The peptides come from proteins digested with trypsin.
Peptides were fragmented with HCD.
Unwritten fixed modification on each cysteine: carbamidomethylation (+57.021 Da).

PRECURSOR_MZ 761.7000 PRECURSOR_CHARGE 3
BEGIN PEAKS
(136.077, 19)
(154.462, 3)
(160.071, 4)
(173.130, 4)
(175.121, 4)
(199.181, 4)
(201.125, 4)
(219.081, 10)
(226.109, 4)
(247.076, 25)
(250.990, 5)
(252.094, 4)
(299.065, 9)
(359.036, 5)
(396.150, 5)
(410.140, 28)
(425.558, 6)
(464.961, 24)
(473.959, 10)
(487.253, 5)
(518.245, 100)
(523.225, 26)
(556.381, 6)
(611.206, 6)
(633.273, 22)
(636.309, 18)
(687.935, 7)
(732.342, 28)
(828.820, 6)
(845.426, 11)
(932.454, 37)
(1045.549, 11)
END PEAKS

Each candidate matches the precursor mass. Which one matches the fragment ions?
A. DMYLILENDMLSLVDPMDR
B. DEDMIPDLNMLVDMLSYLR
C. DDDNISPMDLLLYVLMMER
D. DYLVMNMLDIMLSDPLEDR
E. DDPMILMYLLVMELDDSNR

Answer: A, DMYLILENDMLSLVDPMDR. A count of matched b and y ions gives 11 for A, 1 for B, 1 for C, 1 for D and 1 for E.

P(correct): 0.99
Marked peaks: 136.077 [immonium Y] | 173.130 [internal LS-CO] | 175.121 [y1] | 201.125 [internal LS] | 219.081 [a2] | 247.076 [b2] | 410.140 [b3] | 518.245 [y4] | 523.225 [b4] | 633.273 [y5] | 636.309 [b5] | 732.342 [y6] | 845.426 [y7] | 932.454 [y8] | 1045.549 [y9]